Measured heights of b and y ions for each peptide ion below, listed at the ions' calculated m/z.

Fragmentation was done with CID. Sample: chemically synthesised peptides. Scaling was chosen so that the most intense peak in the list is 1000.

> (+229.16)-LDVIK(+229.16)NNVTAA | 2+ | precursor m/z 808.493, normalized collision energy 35
343.254 (80) b1,
361.208 (10) y4,
458.281 (390) b2,
473.780 (20) y7++,
514.349 (70) b5++,
557.350 (150) b3,
571.371 (120) b6++,
579.856 (30) y9++,
628.392 (890) b7++,
670.434 (110) b4,
677.927 (1000) b8++,
728.450 (580) b9++,
763.969 (660) b10++,
946.552 (140) y7,
1027.692 (50) b5,
1059.636 (110) y8,
1141.734 (60) b6,
1158.704 (220) y9,
1255.777 (20) b7,
1273.731 (110) y10,
1354.846 (20) b8

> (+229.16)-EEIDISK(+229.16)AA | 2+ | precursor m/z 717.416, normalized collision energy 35
359.213 (214) b1,
488.255 (548) b2,
518.350 (119) y3,
538.313 (24) y8++,
601.339 (452) b3,
605.382 (333) y4,
637.374 (619) b7++,
672.892 (1000) b8++,
829.450 (190) b5,
833.493 (333) y6,
916.482 (143) b6,
946.577 (286) y7,
1075.620 (214) y8,
1273.740 (48) b7

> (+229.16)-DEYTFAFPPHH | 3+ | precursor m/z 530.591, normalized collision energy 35
156.077 (70) y1,
244.124 (110) y4++,
293.136 (30) y2,
317.658 (100) y5++,
345.197 (120) b1,
353.177 (30) y6++,
390.188 (90) y3,
426.711 (100) y7++,
474.240 (90) b2,
477.235 (110) y8++,
487.241 (1000) y4,
558.767 (30) y9++,
623.288 (50) y10++,
634.310 (450) y5,
637.303 (80) b3,
705.347 (190) y6,
717.848 (310) b10++,
738.351 (200) b4,
852.415 (30) y7,
885.419 (190) b5,
956.456 (330) b6,
1103.525 (60) b7